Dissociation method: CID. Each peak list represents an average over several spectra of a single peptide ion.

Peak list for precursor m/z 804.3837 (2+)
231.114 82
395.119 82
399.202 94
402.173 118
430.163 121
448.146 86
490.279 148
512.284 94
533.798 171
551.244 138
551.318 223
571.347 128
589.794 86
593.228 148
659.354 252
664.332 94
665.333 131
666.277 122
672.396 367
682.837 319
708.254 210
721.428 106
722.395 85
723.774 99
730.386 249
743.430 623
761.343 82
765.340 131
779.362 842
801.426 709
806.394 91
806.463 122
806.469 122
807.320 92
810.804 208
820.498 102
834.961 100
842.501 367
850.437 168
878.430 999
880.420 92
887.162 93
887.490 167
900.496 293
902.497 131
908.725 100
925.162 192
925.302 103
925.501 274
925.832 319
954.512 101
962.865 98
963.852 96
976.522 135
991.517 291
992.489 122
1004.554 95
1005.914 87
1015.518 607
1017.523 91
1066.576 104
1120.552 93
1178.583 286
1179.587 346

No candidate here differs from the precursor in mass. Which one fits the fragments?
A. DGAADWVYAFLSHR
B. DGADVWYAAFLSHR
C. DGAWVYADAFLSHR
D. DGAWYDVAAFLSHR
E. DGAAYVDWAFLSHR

D, peptide DGAWYDVAAFLSHR. Tally of matched b and y ions: 8 for A, 7 for B, 8 for C, 14 for D and 5 for E.

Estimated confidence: almost certain, 99%
Interpreted peaks:
y3 399.202
a4 402.173
b4 430.163
y4 512.284
y10^2+ 589.794
b5 593.228
y5 659.354
y11^2+ 682.837
b6 708.254
y6 730.386
y7 801.426
b7 807.320
y8 900.496
y9 1015.518
y10 1178.583
y10 13C 1179.587